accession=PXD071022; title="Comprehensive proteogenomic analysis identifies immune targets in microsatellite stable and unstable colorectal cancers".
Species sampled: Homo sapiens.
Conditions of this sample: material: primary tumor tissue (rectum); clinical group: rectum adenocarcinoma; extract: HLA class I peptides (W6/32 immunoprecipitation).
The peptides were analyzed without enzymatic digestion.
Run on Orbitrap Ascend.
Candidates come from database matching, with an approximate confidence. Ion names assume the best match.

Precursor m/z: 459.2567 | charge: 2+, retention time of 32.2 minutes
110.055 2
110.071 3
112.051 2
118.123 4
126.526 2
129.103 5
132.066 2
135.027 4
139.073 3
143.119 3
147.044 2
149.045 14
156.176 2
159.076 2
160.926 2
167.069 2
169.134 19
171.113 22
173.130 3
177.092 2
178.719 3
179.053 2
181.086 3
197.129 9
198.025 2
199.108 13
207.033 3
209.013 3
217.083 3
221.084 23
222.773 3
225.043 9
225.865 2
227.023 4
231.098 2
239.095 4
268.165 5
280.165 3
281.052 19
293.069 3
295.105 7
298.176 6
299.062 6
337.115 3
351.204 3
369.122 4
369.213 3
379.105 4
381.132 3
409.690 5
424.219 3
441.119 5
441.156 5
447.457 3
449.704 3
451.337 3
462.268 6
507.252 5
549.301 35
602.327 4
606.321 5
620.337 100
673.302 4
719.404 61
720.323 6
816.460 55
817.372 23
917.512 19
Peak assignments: 462.268 -> y4 | 549.301 -> y5 +S | 620.337 -> y6 +A | 719.404 -> y7 +V | 816.460 -> y8 +P | 199.108 -> b2 +TP | 298.176 -> b3 +V | 369.213 -> b4 +A | 602.327 -> y6-H2O | 280.165 -> b3-H2O | 351.204 -> b4-H2O | 171.113 -> a2 | 159.076 -> internal AS | 169.134 -> internal PV-CO | 197.129 -> internal PV | 268.165 -> internal PVA
Peptide call: TPVASSSRL
Posterior probability: 0.99
PTMs: none
Mass error: +1.1 ppm
Matched intensity: 57%
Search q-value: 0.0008
Source protein: Transmembrane protein 71 (TMEM71, Q6P5X7)
Protein positions: 10-18
Organism: Homo sapiens
Observed mass: 916.499 Da